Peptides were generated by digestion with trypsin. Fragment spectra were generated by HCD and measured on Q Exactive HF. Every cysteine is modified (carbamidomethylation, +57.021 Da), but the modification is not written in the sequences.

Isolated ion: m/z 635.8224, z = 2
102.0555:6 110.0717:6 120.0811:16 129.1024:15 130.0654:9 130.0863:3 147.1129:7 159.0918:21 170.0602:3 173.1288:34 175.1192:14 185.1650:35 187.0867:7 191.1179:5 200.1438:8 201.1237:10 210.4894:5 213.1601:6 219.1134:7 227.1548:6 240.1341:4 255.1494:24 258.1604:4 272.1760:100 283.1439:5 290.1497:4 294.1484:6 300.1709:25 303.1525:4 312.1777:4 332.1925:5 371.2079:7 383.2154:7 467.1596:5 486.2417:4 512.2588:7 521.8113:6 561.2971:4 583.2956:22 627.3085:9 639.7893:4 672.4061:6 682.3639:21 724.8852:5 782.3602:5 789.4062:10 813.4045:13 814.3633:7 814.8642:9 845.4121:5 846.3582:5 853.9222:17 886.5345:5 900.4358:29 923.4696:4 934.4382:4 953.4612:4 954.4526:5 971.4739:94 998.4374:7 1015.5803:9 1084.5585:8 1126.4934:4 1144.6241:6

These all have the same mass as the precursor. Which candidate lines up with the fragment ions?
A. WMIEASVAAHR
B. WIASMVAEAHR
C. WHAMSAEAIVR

Answer: B
Ion types: b and y; matched: 4 for A, 13 for B and 2 for C.

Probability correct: 99%
Annotation: 102.0555 (imm(E)) | 110.0717 (imm(H)) | 159.0918 (imm(W)) | 175.1192 (y1) | 272.1760 (a2) | 283.1439 (y5-H2O²⁺) | 300.1709 (b2) | 312.1777 (y2) | 371.2079 (b3) | 383.2154 (y3) | 486.2417 (y9²⁺) | 512.2588 (y4) | 583.2956 (y5) | 627.3085 (precursor-NH3²⁺) | 682.3639 (y6) | 813.4045 (y7) | 900.4358 (y8) | 953.4612 (y9-H2O) | 954.4526 (y9-NH3) | 971.4739 (y9) | 1084.5585 (y10)